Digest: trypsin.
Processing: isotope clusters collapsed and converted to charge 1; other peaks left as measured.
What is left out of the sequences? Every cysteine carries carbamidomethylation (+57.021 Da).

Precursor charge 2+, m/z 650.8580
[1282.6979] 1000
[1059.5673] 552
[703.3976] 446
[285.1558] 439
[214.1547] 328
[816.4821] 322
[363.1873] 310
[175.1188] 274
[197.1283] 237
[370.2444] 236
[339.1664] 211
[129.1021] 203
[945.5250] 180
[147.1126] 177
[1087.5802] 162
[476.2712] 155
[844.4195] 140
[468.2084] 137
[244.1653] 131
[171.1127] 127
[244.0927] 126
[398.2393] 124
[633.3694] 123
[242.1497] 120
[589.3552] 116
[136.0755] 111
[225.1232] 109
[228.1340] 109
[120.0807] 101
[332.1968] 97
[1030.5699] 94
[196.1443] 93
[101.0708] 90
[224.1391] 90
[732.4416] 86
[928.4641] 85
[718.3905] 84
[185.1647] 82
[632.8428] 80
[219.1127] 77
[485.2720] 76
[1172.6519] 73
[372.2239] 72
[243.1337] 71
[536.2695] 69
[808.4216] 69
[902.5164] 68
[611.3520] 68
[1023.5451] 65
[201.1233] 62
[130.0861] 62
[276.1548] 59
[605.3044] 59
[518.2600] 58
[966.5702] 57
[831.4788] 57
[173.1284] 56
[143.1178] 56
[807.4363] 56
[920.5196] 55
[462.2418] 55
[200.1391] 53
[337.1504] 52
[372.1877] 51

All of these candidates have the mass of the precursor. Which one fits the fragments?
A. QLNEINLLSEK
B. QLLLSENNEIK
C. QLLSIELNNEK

A

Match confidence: 0.99
Interpreted peaks:
147.1126 y1
276.1548 y2
363.1873 y3
476.2712 y4
589.3552 y5
703.3976 y6
816.4821 y7
945.5250 y8
1059.5673 y9
1172.6519 y10
242.1497 b2
129.1021 y1-H2O
130.0861 y1-NH3
224.1391 b2-H2O
225.1232 b2-NH3
339.1664 b3-NH3
468.2084 b4-NH3
807.4363 b7-H2O
808.4216 b7-NH3
920.5196 b8-H2O
101.0708 a1
214.1547 a2
173.1284 internal LS-CO
200.1391 internal LN-CO
201.1233 internal LS
228.1340 internal LN
243.1337 internal EI
244.0927 internal NE